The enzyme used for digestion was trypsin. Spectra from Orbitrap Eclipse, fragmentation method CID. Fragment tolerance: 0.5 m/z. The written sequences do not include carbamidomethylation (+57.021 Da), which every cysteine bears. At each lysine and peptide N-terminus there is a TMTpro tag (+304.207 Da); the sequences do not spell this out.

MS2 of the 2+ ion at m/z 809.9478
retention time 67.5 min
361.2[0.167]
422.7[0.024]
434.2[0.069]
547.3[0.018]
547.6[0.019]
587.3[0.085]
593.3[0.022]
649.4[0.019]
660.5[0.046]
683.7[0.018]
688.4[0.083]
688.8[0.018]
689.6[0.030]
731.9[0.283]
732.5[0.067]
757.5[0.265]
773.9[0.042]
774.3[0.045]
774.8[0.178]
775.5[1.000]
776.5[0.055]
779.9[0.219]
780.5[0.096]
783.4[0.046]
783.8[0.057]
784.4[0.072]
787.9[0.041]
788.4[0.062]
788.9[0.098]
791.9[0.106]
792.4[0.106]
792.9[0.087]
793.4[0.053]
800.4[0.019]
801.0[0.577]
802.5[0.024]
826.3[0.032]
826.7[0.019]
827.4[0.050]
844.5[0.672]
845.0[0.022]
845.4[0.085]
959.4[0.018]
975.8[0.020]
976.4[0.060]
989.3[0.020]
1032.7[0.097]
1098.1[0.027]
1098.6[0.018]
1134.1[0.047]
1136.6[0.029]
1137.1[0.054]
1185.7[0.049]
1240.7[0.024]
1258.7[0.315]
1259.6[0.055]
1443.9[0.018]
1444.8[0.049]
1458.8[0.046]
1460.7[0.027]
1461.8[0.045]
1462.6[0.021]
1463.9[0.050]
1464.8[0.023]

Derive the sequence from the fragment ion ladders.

The precursor ion at m/z 809.9478 carries charge 2+, so its neutral mass is 1617.881 Da.

y-ion series, C-terminus onward, starting at 19.018 (water plus a proton):
y2 361.2: +342.2 = a gap that fits R + W (order open)
y4 587.3: +226.1 = a gap that fits E + P, or L/I + L/I (order open)
y6 844.5: +257.2 = a gap that fits A + W, or C(+57.02) + P, or E + Q, or R + T (order open)
y? 1185.7: +341.2 = an unresolved gap
What is left from the last y ion to MH+: 433.2 = E with the terminal +304.21

The b-ion series, read from the N-terminus, with a start of 1.007 (one proton):
b1 434.2: +433.2 = E with the terminal +304.21
b3 660.5: +226.3 = a gap that fits E + P, or L/I + L/I (order open)
b4 775.5: +115.0 = D
b6 1032.7: +257.2 = a gap that fits A + W, or C(+57.02) + P, or E + Q, or R + T (order open)
b8 1258.7: +226.0 = a gap that fits E + P, or L/I + L/I (order open)
b9 1444.8: +186.1 = W
Last b -> MH+ - H2O (whole peptide): 156.1 = R

Together the steps give E[gap 226.3]D[gap 257.2][gap 226.0]WR, with each open stretch written as its mass.

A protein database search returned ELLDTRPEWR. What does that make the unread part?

LL accounts for the 226.3 gap (calc. 226.168).
TR accounts for the 257.2 gap (calc. 257.149).
PE accounts for the 226.0 gap (calc. 226.095).
The whole peptide comes to 1617.880 Da, against 1617.881 measured.

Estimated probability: 99%
Peak assignments:
* 361.2 = y2
* 422.7 = y6²⁺
* 434.2 = b1
* 587.3 = y4
* 660.5 = b3
* 757.5 = b4-H2O
* 775.5 = b4
* 776.5 = b4 isotope
* 801.0 = precursor-H2O²⁺
* 827.4 = y6-NH3
* 844.5 = y6
* 1032.7 = b6
* 1185.7 = y9
* 1240.7 = b8-H2O
* 1258.7 = b8
* 1259.6 = b8 isotope
* 1444.8 = b9